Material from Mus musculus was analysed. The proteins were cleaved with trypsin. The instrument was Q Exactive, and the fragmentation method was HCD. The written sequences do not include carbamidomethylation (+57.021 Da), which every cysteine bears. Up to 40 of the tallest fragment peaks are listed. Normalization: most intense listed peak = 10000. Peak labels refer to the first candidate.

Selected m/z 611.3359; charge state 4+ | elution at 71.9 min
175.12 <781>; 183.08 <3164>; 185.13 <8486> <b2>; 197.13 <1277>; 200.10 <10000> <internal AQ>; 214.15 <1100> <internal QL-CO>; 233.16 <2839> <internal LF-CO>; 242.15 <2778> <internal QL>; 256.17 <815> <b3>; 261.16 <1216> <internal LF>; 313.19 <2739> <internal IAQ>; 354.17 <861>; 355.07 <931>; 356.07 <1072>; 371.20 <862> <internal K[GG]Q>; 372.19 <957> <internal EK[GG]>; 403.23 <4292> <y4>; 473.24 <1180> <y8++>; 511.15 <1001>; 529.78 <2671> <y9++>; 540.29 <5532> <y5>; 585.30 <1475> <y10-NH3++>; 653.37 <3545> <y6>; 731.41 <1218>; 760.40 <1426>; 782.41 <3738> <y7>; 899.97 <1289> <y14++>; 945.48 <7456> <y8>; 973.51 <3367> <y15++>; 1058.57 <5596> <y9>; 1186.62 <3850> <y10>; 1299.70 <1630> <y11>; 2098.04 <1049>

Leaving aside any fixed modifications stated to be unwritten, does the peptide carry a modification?
The answer is yes: a diglycine remnant of ubiquitin on K8.

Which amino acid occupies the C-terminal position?
K, lysine.

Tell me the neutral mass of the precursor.
It comes to 2441.314 Da, via (m/z − 1.00728) × 4.

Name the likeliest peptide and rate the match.
AIAQLFEK[GG]QLQLYEIHGAQK [near certain]

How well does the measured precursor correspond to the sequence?
Theory gives m/z 611.3339; the error is then +3.2 ppm.